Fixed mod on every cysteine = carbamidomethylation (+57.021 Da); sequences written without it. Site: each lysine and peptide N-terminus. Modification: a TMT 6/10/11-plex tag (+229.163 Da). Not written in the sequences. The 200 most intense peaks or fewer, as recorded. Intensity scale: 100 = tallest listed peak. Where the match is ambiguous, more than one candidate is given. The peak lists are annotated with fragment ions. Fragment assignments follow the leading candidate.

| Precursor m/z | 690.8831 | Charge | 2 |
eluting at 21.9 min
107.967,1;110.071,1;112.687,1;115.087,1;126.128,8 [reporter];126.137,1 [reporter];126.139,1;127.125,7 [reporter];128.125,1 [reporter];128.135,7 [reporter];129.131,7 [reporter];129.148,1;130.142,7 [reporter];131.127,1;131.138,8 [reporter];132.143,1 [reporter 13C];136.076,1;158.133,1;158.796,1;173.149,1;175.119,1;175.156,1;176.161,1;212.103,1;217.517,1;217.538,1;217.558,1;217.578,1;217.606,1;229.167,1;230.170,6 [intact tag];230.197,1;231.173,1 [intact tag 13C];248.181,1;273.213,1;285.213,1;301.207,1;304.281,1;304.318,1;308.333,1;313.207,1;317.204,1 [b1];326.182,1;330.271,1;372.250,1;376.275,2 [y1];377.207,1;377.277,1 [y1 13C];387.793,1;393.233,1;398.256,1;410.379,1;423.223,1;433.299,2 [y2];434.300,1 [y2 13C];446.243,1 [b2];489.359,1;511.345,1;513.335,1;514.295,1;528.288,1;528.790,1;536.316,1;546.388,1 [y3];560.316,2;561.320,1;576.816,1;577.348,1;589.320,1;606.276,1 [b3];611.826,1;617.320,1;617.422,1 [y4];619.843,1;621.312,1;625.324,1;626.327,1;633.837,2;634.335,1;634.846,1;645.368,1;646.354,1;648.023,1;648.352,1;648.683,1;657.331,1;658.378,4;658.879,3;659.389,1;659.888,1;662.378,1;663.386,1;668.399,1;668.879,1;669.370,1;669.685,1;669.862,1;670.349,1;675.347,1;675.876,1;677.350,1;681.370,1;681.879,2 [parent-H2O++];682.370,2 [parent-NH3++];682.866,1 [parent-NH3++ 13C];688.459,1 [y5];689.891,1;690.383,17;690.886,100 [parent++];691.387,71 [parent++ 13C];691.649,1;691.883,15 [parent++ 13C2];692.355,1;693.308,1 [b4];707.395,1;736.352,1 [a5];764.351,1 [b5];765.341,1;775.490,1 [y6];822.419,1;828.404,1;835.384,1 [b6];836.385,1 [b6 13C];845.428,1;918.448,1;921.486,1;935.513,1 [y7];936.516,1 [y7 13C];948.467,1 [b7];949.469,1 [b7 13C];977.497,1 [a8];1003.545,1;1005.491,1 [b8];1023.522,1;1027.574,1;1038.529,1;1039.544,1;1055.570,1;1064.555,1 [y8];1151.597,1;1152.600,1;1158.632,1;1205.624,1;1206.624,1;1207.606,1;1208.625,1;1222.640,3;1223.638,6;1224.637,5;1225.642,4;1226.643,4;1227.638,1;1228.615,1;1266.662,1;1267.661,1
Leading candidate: SECSAALGK
Confidence: 0.99
Precursor error: +2.3 ppm
Intensity explained: 73%
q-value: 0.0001

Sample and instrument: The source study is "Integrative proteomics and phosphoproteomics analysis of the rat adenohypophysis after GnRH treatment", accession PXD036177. The biological source of the sample is Rattus norvegicus. Experimental condition: material: adenohypophysis; multiplexed conditions: negative control and GnRH (gonadorelin) treated. Proteins were cut into peptides with trypsin. MS/MS on Q Exactive HF, fragmentation by HCD.